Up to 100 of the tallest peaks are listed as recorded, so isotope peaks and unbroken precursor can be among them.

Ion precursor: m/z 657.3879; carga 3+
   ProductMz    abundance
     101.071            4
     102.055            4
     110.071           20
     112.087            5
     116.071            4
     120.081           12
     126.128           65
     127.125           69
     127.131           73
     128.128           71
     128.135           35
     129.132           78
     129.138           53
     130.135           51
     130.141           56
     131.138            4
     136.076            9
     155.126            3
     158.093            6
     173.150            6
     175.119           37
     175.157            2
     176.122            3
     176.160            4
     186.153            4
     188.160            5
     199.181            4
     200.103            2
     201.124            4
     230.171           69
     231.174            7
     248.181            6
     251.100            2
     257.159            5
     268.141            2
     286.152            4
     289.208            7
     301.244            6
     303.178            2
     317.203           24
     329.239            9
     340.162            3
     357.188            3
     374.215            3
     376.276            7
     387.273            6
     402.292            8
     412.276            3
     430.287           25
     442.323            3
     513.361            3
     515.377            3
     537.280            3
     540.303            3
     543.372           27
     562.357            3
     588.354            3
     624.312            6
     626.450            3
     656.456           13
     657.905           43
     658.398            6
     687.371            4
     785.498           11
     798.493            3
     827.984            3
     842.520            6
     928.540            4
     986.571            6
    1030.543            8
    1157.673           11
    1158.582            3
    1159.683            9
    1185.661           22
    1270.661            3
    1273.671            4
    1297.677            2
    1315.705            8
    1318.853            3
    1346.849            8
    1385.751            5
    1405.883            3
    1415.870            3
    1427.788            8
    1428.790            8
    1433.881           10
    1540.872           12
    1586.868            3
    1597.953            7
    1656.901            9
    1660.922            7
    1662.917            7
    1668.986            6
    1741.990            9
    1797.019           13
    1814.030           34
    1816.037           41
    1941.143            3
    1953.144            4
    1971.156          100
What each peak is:
101.071,Q immonium
102.055,E immonium
112.087,R-NH3 immonium
120.081,F immonium
126.128,tag reporter
127.125,tag reporter
127.131,tag reporter
128.128,tag reporter
128.135,tag reporter
129.132,tag reporter
129.138,tag reporter
130.135,tag reporter
130.141,tag reporter
131.138,tag reporter
136.076,Y immonium
158.093,y1-NH3
175.119,y1
176.122,y1 iso1
230.171,tag ion
231.174,tag ion iso1
286.152,y2-NH3
289.208,a1
303.178,y2
317.203,b1
357.188,y3-NH3
374.215,y3
402.292,a2
412.276,b2-H2O
430.287,b2
515.377,a3
537.280,y4
543.372,b3
562.357,internal GFK(tmt)
624.312,y5
785.498,b5
842.520,b6
1185.661,y8
1297.677,y9-NH3
1318.853,a8
1346.849,b8
1405.883,a9
1415.870,b9-H2O
1427.788,y10
1428.790,y10 iso1
1433.881,b9
1540.872,y11
What it could be:
  (tmt)-SIILEGFK(tmt)SYAQR (confident, 99%)
Mods: a TMT 6/10/11-plex tag on the N-terminus and a TMT 6/10/11-plex tag on K8; Chemical formula: C85[13C]8H150N20[15N]2O24; Theoretical neutral mass: 1969.1402 Da; Source protein: Structural maintenance of chromosomes protein 2 (SMC2, O95347); Location: 5-17; Organism: Homo sapiens; Stretches of unproven order: L4-E5, F7-K8

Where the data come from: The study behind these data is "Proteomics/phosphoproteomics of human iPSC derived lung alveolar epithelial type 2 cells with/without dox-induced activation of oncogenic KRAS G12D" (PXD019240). Origin (species): Homo sapiens. Conditions of this sample: strain: iPSC line with NKX2-1 GFP and SFTPC tdTomato reporters; material: iPSC-derived alveolar epithelial type 2 cells; genotype: doxycycline-inducible KRAS G12D in AAVS1; extract: whole proteome; tmt mix: doxycycline vs vehicle. The proteins were cleaved with trypsin. The instrument was Q Exactive HF-X. Peaks come from MaxQuant's processed lists, in which most multiply charged fragments are given as 1+.